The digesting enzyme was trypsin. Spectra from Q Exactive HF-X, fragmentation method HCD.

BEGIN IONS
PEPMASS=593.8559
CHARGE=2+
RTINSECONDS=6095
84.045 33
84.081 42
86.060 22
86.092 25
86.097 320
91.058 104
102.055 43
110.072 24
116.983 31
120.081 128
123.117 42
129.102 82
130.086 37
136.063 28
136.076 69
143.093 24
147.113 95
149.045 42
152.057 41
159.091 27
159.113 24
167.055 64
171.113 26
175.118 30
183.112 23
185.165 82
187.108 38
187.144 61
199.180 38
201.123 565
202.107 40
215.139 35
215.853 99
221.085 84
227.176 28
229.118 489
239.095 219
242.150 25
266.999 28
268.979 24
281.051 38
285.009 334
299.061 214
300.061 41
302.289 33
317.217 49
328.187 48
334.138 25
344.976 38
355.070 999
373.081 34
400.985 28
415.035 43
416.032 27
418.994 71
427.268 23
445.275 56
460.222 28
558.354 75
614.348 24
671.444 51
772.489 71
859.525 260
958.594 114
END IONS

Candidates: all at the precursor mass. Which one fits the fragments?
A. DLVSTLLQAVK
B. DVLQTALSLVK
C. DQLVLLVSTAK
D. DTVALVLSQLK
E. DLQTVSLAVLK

A fits best. The counts of b and y ions that match are 10 for A, 3 for B, 1 for C, 1 for D and 3 for E.

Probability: 99%
Peak identities:
ion	m/z
y(1) +K	147.113
y(3) +AV	317.217
y(4) +Q	445.275
y(5) +L	558.354
y(6) +L	671.444
y(7) +T	772.489
y(8) +S	859.525
y(9) +V	958.594
b(2) +DL	229.118
b(3) +V	328.187
y(1)-H2O	129.102
y(1)-NH3	130.086
y(4)-H2O	427.268
a(2)	201.123
imm. Q-NH3	84.045
imm. K-NH3	84.081
imm. L/I	86.097